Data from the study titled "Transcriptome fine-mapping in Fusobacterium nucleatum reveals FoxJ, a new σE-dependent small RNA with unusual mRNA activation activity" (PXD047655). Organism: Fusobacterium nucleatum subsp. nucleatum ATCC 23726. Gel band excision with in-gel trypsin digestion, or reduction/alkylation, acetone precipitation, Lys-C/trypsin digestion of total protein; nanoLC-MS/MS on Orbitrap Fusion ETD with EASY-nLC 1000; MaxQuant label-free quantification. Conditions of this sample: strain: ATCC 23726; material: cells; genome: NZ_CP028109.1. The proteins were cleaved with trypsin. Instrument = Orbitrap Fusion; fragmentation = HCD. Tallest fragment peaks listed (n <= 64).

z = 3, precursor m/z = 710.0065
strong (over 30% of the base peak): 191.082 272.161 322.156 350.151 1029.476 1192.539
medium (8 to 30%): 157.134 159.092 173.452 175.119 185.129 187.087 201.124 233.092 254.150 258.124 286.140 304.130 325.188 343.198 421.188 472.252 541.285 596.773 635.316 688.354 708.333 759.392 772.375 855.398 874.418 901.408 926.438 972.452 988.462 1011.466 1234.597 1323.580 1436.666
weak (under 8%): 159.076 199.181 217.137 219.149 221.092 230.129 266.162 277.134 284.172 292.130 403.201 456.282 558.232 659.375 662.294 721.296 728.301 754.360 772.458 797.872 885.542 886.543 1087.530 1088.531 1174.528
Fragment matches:
- y(2)+, 284.172
- y(4)+, 472.252
- y(5)+, 635.316
- y(6)+, 772.375
- y(8)+, 972.452
- y(9)+, 1029.476
- y(10)+, 1192.539
- y(10)++, 596.773
- y(11)+, 1323.580
- y(11)++, 662.294
- y(12)+, 1436.666
- y(13)++, 754.360
- y(14)++, 797.872
- b(2)+, 350.151
- b(3)+, 421.188
- y(2)-H2O+, 266.162
- y(9)-H2O+, 1011.466
- y(10)-H2O+, 1174.528
- a(2)+, 322.156
- internal AI-CO, 157.134
- internal SA, 159.076
- internal AI, 185.129
- internal IS, 201.124
- internal YG, 221.092
- internal WA-CO, 230.129
- internal AIS-H2O, 254.150
- internal WA, 258.124
- internal AIS, 272.161
- internal YGA, 292.130
- internal AISA, 343.198
- internal SALM, 403.201
- W immonium, 159.092
Possible identities:
1. YWAISALMYGAEHYSTHK, probability 0.99
PTMs: none | Elemental formula: C99H138N24O27S | Error: +4.4 ppm | Matched intensity: 60% | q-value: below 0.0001 | Protein: Peptidase S8/S53 domain-containing protein (HMPREF0397_0469, D5RB84) | Location: 402-419 | Protein's organism: Fusobacterium nucleatum | Neutral mass: 2126.998 Da | Order taken from the database: Y1-W2, A11-E12, S15-T16, H17-K18